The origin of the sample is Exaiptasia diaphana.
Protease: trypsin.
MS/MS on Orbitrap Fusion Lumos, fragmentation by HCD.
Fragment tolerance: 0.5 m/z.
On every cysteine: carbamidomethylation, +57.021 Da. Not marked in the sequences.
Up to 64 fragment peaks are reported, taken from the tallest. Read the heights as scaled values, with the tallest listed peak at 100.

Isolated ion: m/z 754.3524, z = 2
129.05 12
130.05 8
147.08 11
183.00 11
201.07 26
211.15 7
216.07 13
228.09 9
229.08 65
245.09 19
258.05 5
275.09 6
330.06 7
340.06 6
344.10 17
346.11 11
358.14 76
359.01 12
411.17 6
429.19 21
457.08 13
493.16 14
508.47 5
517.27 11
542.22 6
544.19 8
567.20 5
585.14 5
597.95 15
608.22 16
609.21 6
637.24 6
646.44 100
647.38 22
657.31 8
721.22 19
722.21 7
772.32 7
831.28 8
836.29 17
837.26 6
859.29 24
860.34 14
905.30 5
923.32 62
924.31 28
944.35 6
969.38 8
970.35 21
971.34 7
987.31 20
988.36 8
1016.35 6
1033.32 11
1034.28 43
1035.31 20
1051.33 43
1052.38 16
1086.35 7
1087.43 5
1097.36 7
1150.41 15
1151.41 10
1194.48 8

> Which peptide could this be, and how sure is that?
LDEVQSDLDM[+15.9949]AQK
Probability correct: 0.99

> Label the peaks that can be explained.
129.05,y1-H2O
147.08,y1
201.07,a2
211.15,b2-H2O
229.08,b2
258.05,y2-NH3
275.09,y2
330.06,a3
340.06,b3-H2O
346.11,y3
358.14,b3
359.01,b3 iso1
429.19,a4
457.08,b4
493.16,y4
517.27,y9-H2O^2+
567.20,b5-H2O
585.14,b5
608.22,y5
609.21,y5 iso1
721.22,y6
722.21,y6 iso1
836.29,y7
837.26,y7 iso1
905.30,y8-H2O
923.32,y8
924.31,y8 iso1
1033.32,y9-H2O
1051.33,y9
1052.38,y9 iso1
1150.41,y10
1151.41,y10 iso1

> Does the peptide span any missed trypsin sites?
There are none.

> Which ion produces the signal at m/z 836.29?
That peak, m/z 836.29, is y7: the last 7 residues (DLDMAQK), charge 1+.